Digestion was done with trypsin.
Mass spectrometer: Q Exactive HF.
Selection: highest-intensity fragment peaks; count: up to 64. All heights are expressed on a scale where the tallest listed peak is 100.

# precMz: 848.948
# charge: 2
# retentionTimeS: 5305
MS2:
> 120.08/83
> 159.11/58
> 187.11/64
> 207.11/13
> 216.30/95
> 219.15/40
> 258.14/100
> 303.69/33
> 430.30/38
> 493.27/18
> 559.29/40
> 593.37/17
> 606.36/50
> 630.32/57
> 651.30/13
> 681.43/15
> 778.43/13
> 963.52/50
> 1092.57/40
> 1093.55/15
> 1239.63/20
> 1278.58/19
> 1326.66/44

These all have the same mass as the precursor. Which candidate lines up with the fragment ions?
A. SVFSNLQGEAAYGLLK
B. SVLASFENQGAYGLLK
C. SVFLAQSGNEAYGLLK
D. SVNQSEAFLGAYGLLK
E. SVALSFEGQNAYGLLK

Chosen: E (SVALSFEGQNAYGLLK).

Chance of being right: 99%
Assignments:
ion	m/z
immonium F	120.08
a2	159.11
b2	187.11
b3	258.14
y4	430.30
y5	593.37
y7	778.43
y9	963.52
y10	1092.57
y11	1239.63
y12	1326.66